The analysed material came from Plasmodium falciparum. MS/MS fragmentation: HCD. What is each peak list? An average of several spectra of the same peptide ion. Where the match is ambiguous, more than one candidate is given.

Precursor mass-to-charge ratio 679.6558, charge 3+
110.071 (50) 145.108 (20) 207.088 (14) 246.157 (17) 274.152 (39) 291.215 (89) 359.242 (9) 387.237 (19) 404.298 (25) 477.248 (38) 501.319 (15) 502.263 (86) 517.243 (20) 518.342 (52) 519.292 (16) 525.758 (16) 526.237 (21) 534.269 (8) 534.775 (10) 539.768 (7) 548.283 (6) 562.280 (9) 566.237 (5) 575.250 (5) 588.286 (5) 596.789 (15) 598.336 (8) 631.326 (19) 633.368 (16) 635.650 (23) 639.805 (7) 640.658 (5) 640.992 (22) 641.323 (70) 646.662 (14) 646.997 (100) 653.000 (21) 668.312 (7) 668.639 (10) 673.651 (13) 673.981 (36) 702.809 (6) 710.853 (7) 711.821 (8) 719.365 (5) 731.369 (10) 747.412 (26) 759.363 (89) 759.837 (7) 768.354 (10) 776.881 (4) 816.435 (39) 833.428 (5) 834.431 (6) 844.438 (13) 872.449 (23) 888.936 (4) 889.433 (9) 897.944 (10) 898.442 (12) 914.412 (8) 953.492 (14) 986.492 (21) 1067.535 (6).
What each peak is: 110.071 imm H | 145.108 whole tag | 246.157 a1 | 274.152 b1 | 291.215 y1 | 359.242 a2 | 387.237 b2 | 404.298 y2 | 477.248 y7-H3PO4^2 | 501.319 y3-NH3 | 502.263 b3 | 518.342 y3 | 526.237 y7^2 | 534.269 y8-H3PO4^2 | 534.775 y8-H3PO4^2 isotope | 562.280 b8^2 | 596.789 b9-H3PO4^2 | 633.368 y4 | 639.805 y9^2 | 646.997 precursor-H3PO4^3 | 673.651 precursor-H2O^3 | 673.981 precursor-NH3^3 | 719.365 y11-H3PO4^2 | 731.369 a5 | 747.412 y5 | 759.363 b5 | 759.837 y11-NH3^2 | 768.354 y11^2 | 776.881 y12-H3PO4^2 | 816.435 y6-H3PO4 | 833.428 y13-H3PO4^2 | 872.449 b6 | 914.412 y6 | 953.492 y7-H3PO4 | 986.492 b7 | 1067.535 y8-H3PO4
Suggested sequence: (itraq4)-EIDQEINHS(ph)NDNIK(itraq4)
Probability: 99%
Monoisotopic mass: 2035.9455 Da | Share of listed intensity explained: 72% | Taxon: Plasmodium falciparum | Order not shown by the fragments: Q4-E5